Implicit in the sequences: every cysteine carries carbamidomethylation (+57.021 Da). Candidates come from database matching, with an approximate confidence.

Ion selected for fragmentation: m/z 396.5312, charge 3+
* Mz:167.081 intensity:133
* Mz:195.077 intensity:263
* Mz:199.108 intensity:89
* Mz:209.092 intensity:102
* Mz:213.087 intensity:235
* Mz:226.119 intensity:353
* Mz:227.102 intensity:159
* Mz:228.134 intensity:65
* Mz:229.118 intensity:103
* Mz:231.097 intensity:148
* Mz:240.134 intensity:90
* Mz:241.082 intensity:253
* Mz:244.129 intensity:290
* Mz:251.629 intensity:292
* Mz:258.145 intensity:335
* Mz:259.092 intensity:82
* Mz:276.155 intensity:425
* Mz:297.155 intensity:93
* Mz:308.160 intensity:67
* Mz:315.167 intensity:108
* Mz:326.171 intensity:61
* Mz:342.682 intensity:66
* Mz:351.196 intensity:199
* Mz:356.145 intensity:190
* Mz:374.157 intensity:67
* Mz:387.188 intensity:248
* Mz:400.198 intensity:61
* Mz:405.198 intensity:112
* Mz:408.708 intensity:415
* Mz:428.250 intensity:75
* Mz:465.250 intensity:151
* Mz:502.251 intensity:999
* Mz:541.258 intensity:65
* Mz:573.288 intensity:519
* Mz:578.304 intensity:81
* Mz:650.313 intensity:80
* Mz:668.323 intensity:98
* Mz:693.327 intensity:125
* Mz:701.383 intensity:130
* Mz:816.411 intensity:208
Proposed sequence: EEIDKAPEEK
ID confidence: 0.99
PTMs: none | Molecular formula: C50H82N12O21 | Precursor error: +0.0 ppm | Bond coverage: 7 of 9 | From protein: Elongation factor Tu (tufA, O66429) | Protein positions: 52-61 | Taxon: Aquifex aeolicus | Observed mass: 1186.572 Da | Order taken from the database: E9-K10
Peak labels: int. PE-CO at 199.108; int. PE-H2O at 209.092; int. PE at 227.102; int. ID at 229.118; a2+ at 231.097; b2-H2O+ at 241.082; int. DK at 244.129; y4++ at 251.629; y2-H2O+ at 258.145; b2+ at 259.092; y2+ at 276.155; int. DKA at 315.167; y6-NH3++ at 342.682; y6++ at 351.196; int. PEE at 356.145; y3-H2O+ at 387.188; y7-NH3++ at 400.198; y3+ at 405.198; y7++ at 408.708; int. IDKA at 428.250; y8++ at 465.250; y4+ at 502.251; y5+ at 573.288; b6-H2O+ at 668.323; y6+ at 701.383; y7+ at 816.411

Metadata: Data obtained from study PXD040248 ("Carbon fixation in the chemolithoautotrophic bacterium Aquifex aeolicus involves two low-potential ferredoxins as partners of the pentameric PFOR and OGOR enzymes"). The sample was prepared from Aquifex aeolicus. Recorded for this sample: strain: VF5; material: cells; medium: SME mineral medium with thiosulfate under H2/CO2; time: late exponential phase; extract: total protein extract (5% SDS), S-Trap digestion. Peptides were generated by digestion with trypsin. Mass spectrometer: Q Exactive. Fragmentation method: HCD.